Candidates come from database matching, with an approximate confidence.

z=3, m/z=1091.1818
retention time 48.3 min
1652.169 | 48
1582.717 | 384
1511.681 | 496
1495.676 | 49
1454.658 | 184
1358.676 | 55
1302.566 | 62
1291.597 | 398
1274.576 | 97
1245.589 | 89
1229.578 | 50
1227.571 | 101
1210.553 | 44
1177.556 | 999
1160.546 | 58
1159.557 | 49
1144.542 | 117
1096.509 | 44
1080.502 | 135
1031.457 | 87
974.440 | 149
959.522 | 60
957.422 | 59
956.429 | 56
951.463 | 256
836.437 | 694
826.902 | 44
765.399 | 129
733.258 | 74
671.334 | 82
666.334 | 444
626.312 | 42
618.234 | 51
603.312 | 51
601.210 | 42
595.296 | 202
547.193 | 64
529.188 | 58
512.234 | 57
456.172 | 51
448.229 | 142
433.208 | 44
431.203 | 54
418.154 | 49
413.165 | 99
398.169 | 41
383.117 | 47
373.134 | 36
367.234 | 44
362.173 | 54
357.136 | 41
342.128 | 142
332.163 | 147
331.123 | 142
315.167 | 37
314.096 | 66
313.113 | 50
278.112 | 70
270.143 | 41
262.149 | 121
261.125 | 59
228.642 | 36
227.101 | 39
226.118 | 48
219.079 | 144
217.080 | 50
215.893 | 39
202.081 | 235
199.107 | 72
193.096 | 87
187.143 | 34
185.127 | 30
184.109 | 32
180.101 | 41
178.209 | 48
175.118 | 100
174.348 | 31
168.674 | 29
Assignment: SNESEADKIGLTLM[Oxidation]AIAGYNPEDAVAFWSR (near certain)
Monoisotopic mass: 3270.5503 Da | Error: -8.2 ppm | Intensity explained: 84% | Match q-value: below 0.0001 | From protein: Hypothetical lipoprotein, peptidase family M48, Ste24p (Fjoh_2747, A5FGA1) | Neutral mass: 3270.524 Da
Peak identities:
mz,ion
1177.556,y10
836.437,y7
1511.681,y13
666.334,y5
1291.597,y11
1582.717,y14
951.463,y8
202.081,b2
595.296,y4
1454.658,y12
974.440,b9
332.163,internal-LM[Oxidation]A
219.079,internal-M[Oxidation]A
331.123,b3
342.128,internal-PED
448.229,y3
1080.502,y9
765.399,y6
262.149,y2
1144.542,b11
1227.571,b12-H2O
175.118,y1
413.165,internal-PEDA
1274.576,y11-NH3
1245.589,b12
1031.457,b10
733.258,b7
199.107,internal-PE-CO
278.112,internal-YN
314.096,b3-NH3
547.193,b5
261.125,internal-LM[Oxidation]
529.188,b5-H2O
512.234,internal-PEDAV
956.429,b9-H2O
1358.676,b13
431.203,y3-NH3
362.173,internal-TLM[Oxidation]
456.172,internal-NPED
618.234,b6
217.080,internal-ES
313.113,b3-H2O
418.154,b4
433.208,internal-TLM[Oxidation]A
601.210,b6-NH3
227.101,internal-PE
315.167,internal-ADK
185.127,internal-AI

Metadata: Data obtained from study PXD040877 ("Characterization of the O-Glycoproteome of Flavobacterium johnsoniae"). The analysed material came from Flavobacterium johnsoniae UW101. Recorded for this sample: strain: UW101; material: soluble fraction; extract: SDS-PAGE gel bands, trypsin digest. Digestion protease: trypsin. Analysis was carried out on Orbitrap Fusion Lumos.